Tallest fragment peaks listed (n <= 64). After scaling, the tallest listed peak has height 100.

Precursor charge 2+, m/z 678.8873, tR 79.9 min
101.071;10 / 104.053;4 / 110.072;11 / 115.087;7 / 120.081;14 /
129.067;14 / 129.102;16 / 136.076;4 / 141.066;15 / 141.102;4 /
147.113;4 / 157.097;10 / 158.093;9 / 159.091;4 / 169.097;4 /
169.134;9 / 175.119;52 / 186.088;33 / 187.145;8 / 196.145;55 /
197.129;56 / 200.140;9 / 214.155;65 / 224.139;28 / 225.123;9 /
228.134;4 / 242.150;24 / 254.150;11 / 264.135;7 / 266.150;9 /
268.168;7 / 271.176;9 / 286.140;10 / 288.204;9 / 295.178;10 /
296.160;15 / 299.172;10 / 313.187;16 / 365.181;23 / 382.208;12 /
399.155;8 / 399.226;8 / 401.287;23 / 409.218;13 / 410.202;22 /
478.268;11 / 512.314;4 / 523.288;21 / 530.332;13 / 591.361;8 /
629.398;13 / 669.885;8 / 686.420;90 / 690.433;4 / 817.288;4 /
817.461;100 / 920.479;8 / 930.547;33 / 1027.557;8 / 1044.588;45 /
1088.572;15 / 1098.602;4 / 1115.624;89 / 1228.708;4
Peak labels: y1 +R at 175.12 | y2 +L at 288.20 | y3 +L at 401.29 | y4 +E at 530.33 | y5 +V at 629.40 | y6 +G at 686.42 | y7 +M at 817.46 | y8 +L at 930.55 | y9 +N at 1044.59 | y10 +A at 1115.62 | y11 +L at 1228.71 | b2 +QL at 242.15 | b3 +A at 313.19 | y1-NH3 at 158.09 | y2-NH3 at 271.18 | y4-H2O at 512.31 | y9-NH3 at 1027.56 | y10-NH3 at 1098.60 | b2-H2O at 224.14 | b2-NH3 at 225.12 | b3-H2O at 295.18 | b3-NH3 at 296.16 | b4-H2O at 409.22 | b4-NH3 at 410.20 | b5-NH3 at 523.29 | a1 at 101.07 | a2 at 214.16 | precursor-H2O^2 at 669.89 | internal GV-CO at 129.10 | internal GV at 157.10 | internal AN at 186.09 | internal NL-CO at 200.14 | internal NL at 228.13 | internal GVE at 286.14 | internal LAN at 299.17 | internal GVEL at 399.23 | Imm-M at 104.05
Assignment: QLANLMGVELLR
Assignment confidence: 99%
Other possibilities: nothing close
Formula: C59H105N17O17S; Calculated mass: 1355.7595 Da; Matched intensity: 72%; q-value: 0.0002; Stretches of unproven order: none

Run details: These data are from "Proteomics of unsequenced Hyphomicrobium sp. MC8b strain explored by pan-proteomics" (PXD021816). The sample is from Hyphomicrobium sp. MC8b. Experimental condition: strain: MC8b; material: cells; medium: mineral minimal medium; time: exponential phase; genome: PRJEB40967. Proteins were subjected to digestion with trypsin. The instrument was Q Exactive HF.